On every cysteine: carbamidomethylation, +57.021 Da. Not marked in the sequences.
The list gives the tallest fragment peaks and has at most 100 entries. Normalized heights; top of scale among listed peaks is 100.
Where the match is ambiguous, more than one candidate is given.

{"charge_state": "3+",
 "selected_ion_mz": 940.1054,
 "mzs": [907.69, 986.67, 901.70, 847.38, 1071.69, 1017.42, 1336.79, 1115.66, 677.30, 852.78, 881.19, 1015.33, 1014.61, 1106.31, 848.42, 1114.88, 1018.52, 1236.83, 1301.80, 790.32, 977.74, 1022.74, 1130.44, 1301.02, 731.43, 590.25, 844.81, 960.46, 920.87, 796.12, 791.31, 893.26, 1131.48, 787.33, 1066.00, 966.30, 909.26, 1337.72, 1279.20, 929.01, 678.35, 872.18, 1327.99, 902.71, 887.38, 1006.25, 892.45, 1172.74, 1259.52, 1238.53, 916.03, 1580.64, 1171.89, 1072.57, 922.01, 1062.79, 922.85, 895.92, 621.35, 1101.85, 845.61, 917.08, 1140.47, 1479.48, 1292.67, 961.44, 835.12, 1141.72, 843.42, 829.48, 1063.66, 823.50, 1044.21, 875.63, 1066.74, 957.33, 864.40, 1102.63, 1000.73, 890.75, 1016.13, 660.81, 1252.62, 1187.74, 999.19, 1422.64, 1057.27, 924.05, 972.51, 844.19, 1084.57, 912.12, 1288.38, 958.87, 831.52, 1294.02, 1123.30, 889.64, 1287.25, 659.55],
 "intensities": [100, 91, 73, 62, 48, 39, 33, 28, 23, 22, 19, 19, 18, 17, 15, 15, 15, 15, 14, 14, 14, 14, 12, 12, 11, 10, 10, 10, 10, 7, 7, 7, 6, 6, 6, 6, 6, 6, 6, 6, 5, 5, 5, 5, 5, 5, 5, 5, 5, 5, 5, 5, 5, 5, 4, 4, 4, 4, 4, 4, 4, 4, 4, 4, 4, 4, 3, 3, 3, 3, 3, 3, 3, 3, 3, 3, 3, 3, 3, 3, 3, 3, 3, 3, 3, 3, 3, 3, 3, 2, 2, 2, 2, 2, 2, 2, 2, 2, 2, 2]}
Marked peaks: 590.25 -> y5, 677.30 -> y6 +S, 790.32 -> y7 +L, 847.38 -> y8 +G, 960.46 -> y9 +L, 1017.42 -> y10 +G, 1130.44 -> y11 +L, 1259.52 -> y12 +E, 1422.64 -> y13 +Y, 1580.64 -> y15 +TG, 1238.53 -> b10, 844.81 -> b14++, 986.67 -> b17++ +LGL, 1015.33 -> b18++ +G, 1071.69 -> b19++ +L, 1114.88 -> b20++ +S, 1236.83 -> b22++ +NE, 1301.02 -> b23++ +E, 1336.79 -> b24++ +A, 1140.47 -> b10-H3PO4, 881.19 -> b16-H3PO4++, 920.87 -> b16-H2O++, 1022.74 -> b19-H3PO4++, 1066.00 -> b20-H3PO4++, 1187.74 -> b22-H3PO4++, 731.43 -> b13-H3PO4++ or y14-H2O++, 901.70 -> b15++ or y24+++, 1106.31 -> b20-H2O++ or b20-NH3++, 907.69 -> prec-H3PO4+++, 678.35 -> y6 13C, 791.31 -> y7 13C, 848.42 -> y8 13C, 961.44 -> y9 13C, 1018.52 -> y10 13C, 1131.48 -> y11 13C
Plausible peptides:
* DKKEDDNVT(ph)ITGYELGLGLSNEEAK (confidence 0.70)
* DKKEDDNVTIT(ph)GYELGLGLSNEEAK (confidence 0.30)
Same sequence; the site is what is uncertain.
Precursor neutral mass: 2817.294 Da

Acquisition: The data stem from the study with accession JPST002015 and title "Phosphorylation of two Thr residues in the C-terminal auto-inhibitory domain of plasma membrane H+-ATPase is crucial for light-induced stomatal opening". The sample originates from Arabidopsis thaliana. Guard cell protoplasts stopped with TCA; urea lysis, reduction/alkylation, Lys-C/trypsin digestion, phosphopeptide enrichment by HAMMOC (lactic acid-modified titania); nanoLC-MS/MS on C18, LTQ-Orbitrap, DDA top-10. Sample conditions: material: guard cell protoplasts; extract: phosphopeptides (HAMMOC enrichment). Peptides were produced with trypsin as the protease. The spectra were recorded on LTQ Orbitrap. Fragment m/z values are accurate only to about 0.5.